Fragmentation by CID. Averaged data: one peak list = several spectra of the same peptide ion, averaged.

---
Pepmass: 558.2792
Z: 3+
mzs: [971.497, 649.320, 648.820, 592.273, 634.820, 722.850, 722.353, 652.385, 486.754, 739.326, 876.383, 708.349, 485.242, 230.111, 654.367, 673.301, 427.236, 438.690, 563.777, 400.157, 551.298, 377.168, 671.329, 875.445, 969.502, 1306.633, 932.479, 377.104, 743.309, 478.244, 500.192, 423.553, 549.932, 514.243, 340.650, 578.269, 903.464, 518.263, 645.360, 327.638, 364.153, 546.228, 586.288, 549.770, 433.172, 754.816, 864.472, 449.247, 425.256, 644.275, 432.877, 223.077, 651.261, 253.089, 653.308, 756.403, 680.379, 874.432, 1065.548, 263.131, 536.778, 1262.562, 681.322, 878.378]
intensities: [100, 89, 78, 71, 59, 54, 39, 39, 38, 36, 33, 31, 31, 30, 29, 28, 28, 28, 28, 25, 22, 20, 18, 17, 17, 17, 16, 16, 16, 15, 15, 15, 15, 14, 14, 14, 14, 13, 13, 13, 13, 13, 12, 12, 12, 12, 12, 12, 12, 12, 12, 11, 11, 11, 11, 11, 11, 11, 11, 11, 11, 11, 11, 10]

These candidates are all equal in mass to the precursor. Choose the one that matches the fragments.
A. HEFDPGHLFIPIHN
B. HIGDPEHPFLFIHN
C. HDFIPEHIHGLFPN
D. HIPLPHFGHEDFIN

Selected: C, HDFIPEHIHGLFPN. A count of matched b and y ions gives 1 for A, 0 for B, 11 for C and 0 for D.

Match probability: 99%
Peak assignments: 230.11 (y2) | 253.09 (b2) | 364.15 (int. PEH) | 377.17 (y3) | 400.16 (b3) | 438.69 (b7++) | 563.78 (b9++) | 592.27 (b10++) | 648.82 (b11++) | 649.32 (b11++ isotope) | 722.35 (b12++) | 722.85 (b12++ isotope) | 739.33 (b6) | 876.38 (b7)